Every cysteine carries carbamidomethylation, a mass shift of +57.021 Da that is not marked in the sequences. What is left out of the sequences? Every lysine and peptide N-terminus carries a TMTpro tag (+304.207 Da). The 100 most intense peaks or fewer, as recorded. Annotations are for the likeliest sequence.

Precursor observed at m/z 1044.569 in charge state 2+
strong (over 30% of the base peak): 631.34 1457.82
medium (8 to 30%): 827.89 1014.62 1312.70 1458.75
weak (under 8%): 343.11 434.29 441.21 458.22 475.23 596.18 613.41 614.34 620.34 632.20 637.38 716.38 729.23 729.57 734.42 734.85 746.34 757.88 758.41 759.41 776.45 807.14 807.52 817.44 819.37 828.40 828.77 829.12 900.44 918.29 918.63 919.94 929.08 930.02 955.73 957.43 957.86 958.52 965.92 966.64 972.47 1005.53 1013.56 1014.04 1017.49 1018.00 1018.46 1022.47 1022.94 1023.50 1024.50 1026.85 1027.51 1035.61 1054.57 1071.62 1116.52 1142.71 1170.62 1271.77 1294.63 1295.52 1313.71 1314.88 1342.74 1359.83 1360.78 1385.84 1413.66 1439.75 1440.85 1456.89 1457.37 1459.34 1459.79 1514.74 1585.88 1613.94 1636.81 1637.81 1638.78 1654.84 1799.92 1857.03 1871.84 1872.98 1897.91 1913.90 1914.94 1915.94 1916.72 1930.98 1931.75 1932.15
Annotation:
y6 631.34
y13 1312.70
y15^2+ 827.89
b1 434.29
b3 776.45
b9 1342.74
b10 1457.82
b11^2+ 757.88
b12 1613.94
b12^2+ 807.52
b15 1913.90
y4-NH3 458.22
y9-H2O 900.44
b10-NH3 1440.85
p-H2O^2+ 1035.61
y6 isotope 632.20
y13 isotope 1313.71
b10 isotope 1458.75
b15 isotope 1914.94
Best candidate: EWRPVVVTADGVWGGR (prob. 0.99)
Modifications: only the fixed ones
Monoisotopic mass: 2087.1237 Da
Intensity explained: 67%
Cleavages seen: 7 of 15
Taxon: Streptomyces formicae
Order not fixed by the main ion series: W2-R3, P4-A9, W13-G15

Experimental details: The analysed material came from Streptomyces formicae. Experimental condition: material: whole-cell biomass; medium: SFM agar; time: 5 days growth. Proteolysis was carried out with trypsin. MS2 spectra: CID, acquired on Orbitrap Eclipse. Fragments were measured at unit resolution, so match them within 0.5 m/z.